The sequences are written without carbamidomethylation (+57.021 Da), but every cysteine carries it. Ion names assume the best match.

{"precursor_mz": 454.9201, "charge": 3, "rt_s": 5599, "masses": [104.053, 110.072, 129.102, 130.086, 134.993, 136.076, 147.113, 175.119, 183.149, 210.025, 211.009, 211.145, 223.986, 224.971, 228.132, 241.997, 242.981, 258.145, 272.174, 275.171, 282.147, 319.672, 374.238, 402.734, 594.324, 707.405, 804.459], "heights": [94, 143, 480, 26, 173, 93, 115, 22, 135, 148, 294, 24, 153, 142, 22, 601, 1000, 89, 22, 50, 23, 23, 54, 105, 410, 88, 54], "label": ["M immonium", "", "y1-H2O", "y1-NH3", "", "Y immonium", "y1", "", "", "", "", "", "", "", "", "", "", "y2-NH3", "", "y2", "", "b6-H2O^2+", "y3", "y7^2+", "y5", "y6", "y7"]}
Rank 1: MKPTTPLGYVQK
Probability correct: 99%
Calculated mass: 1361.7377 Da | Mass error: +0.6 ppm | Cleavages seen: 6 of 11 | Source protein: Tsi6 domain-containing protein (PP_3102, Q88I97) | Location: 1-12 | Measured neutral mass: 1361.738 Da

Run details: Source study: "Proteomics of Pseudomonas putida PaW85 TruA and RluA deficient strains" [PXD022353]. The sample under study is from Pseudomonas putida KT2440. Sample details: strain: PaW85 (KT2440 isogenic); material: whole cells; genotype: truA deletion; medium: M9 glucose + casamino acids; time: mid-log phase. Cleavage enzyme: trypsin. Spectrometer: LTQ Orbitrap XL.